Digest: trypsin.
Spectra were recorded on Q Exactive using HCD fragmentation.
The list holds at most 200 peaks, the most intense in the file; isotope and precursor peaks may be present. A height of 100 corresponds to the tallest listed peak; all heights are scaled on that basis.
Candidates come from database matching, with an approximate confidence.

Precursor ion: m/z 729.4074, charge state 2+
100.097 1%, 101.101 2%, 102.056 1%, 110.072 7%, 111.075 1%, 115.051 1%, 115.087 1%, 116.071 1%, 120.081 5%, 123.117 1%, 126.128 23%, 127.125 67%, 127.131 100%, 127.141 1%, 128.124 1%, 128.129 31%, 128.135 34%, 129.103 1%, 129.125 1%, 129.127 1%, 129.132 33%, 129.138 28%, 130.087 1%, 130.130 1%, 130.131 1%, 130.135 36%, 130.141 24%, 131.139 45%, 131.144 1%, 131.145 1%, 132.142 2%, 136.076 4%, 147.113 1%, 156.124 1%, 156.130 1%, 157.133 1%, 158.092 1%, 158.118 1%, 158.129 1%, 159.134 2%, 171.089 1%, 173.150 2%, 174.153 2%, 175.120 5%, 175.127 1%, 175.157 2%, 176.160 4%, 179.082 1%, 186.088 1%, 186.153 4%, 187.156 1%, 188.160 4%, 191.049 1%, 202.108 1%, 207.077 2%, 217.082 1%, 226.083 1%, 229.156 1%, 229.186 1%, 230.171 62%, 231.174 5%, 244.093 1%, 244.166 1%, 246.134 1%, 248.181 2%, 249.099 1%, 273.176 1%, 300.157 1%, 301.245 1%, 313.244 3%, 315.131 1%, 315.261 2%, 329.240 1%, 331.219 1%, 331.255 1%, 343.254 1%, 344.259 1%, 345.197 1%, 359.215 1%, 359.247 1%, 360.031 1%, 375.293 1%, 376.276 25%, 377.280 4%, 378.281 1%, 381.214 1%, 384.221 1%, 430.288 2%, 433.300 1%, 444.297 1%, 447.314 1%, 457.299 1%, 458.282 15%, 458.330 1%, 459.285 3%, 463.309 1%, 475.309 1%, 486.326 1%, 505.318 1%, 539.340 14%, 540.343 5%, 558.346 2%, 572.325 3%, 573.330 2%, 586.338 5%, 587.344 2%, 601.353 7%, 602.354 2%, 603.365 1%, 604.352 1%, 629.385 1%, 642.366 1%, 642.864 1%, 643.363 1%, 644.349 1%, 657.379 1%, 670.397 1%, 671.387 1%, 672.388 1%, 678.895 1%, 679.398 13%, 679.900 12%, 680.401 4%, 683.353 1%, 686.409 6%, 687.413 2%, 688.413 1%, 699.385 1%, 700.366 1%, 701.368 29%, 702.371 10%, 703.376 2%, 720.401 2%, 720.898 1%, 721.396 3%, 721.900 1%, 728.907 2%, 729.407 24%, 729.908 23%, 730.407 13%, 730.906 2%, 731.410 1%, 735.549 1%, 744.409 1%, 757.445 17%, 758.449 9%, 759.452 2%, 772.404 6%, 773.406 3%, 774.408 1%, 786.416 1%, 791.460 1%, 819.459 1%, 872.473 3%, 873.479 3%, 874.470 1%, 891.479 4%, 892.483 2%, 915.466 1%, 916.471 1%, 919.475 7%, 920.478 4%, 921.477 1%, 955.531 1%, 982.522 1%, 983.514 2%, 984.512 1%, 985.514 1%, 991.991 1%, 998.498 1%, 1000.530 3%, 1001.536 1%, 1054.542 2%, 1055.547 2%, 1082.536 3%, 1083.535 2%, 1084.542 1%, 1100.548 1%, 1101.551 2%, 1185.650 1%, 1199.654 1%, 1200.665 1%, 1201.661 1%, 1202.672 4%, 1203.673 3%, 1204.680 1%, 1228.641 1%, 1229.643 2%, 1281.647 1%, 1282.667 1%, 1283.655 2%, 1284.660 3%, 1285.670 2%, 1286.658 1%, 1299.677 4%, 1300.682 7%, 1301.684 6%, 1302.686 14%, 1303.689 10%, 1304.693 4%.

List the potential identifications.
[TMT6plex]-K[Succinyl]QDAFYK[TMT6plex] [probable, 90%]

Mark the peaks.
- F immonium, 120.081
- tag reporter, 126.128
- tag reporter, 127.125
- tag reporter, 127.131
- tag reporter, 128.124
- tag reporter, 128.129
- tag reporter, 128.135
- tag reporter, 129.125
- tag reporter, 129.127
- tag reporter, 129.132
- tag reporter, 129.138
- tag reporter, 130.130
- tag reporter, 130.131
- tag reporter, 130.135
- tag reporter, 130.141
- tag reporter, 131.139
- tag reporter, 131.144
- tag reporter, 131.145
- tag reporter isotope, 132.142
- Y immonium, 136.076
- cleaved tag, 230.171
- cleaved tag isotope, 231.174
- internal QD, 244.093
- internal QDA, 315.131
- y1-NH3+, 359.247
- y1+, 376.276
- y1+ isotope, 377.280
- y1+ 2nd isotope, 378.281
- a1+, 430.288
- b1+, 458.282
- b1+ isotope, 459.285
- y2+, 539.340
- y2+ isotope, 540.343
- a2+, 558.346
- b2+, 586.338
- b2+ isotope, 587.344
- b3-H2O+, 683.353
- y3+, 686.409
- y3+ isotope, 687.413
- y3+ 2nd isotope, 688.413
- b3+, 701.368
- b3+ isotope, 702.371
- b3+ 2nd isotope, 703.376
- parent-H2O++, 720.401
- parent-H2O++ isotope, 720.898
- parent++, 729.407
- parent++ isotope, 729.908
- parent++ 2nd isotope, 730.407
- parent++ 3rd isotope, 730.906
- a4+, 744.409
- y4+, 757.445
- y4+ isotope, 758.449
- y4+ 2nd isotope, 759.452
- b4+, 772.404
- b4+ isotope, 773.406
- b4+ 2nd isotope, 774.408
- y5+, 872.473
- y5+ isotope, 873.479
- a5+, 891.479
- a5+ isotope, 892.483
- b5+, 919.475
- b5+ isotope, 920.478
- b5+ 2nd isotope, 921.477
- y6-H2O+, 982.522
- y6-NH3+, 983.514
- y6-NH3+ isotope, 984.512
- y6-NH3+ 2nd isotope, 985.514
- y6+, 1000.530
- y6+ isotope, 1001.536
- a6+, 1054.542
- a6+ isotope, 1055.547
- b6+, 1082.536
- b6+ isotope, 1083.535
- b6+ 2nd isotope, 1084.542

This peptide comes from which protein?
MICOS complex subunit Mic19 (Chchd3, Q9CRB9), residues 136 to 142.